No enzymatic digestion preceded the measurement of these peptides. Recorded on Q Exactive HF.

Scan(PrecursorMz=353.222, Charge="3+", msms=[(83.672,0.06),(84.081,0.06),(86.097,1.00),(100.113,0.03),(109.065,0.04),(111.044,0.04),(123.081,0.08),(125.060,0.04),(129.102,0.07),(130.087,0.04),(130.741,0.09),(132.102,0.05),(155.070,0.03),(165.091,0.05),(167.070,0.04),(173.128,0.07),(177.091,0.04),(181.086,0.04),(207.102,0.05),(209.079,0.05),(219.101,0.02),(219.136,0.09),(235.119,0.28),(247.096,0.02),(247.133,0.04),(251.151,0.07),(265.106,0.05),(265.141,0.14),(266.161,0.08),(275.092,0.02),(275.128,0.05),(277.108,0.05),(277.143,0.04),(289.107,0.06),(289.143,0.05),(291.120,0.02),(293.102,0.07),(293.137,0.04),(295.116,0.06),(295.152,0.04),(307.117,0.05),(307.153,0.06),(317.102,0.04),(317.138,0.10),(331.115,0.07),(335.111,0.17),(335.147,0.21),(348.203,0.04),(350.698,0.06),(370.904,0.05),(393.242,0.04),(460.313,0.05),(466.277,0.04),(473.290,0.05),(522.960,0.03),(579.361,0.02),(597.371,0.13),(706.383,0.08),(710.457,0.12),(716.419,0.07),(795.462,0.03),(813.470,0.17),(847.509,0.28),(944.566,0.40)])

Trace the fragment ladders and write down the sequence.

Precursor neutral mass is 1056.644 Da (m/z 353.222, charge state 3+).

From the C-terminus, the y series, with water plus one proton (19.018) as its origin:
y1 132.102: +113.084 = L/I
y ion 460.313: +328.211 = a gap (residues unknown)
y ion 597.371: +137.058 = H
y ion 710.457: +113.086 = L/I
y ion 847.509: +137.052 = H
y ion 944.566: +97.057 = P
Delta (MH+ - last y): 113.09 = L/I

The b-ion series, read from the N-terminus, with a start of 1.007 (one proton):
b ion 348.203: +347.196 = a gap (residues unknown)
b ion 813.470: +465.267 = a gap (residues unknown)
Last b -> MH+ - H2O (whole peptide): 226.17 = maybe L/I + L/I

b 813.470 plus y 460.313 differs from the neutral mass plus two protons by 215.12 = possibly K + S
b 813.470 plus y 132.102 differs from the neutral mass plus two protons by 113.09 = L/I

Reading, N- to C-terminus: LPHLH<gap 215.12>LL (unresolved stretches are given as masses). Each L may be isoleucine.

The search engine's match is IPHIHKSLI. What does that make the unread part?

215.12 = KS (calculated 215.127)
The whole peptide comes to 1056.644 Da, against 1056.644 measured.

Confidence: 0.99
What each peak is:
ion	m/z
y1	132.102
y4	460.313
y5	597.371
y6	710.457
y7	847.509
y8	944.566
b3	348.203
b7	813.470
y5-H2O	579.361
b7-H2O	795.462
internal PH	235.119
internal HI	251.151
internal HK	266.161
internal IHKS	466.277
immonium K-NH3	84.081
immonium L/I	86.097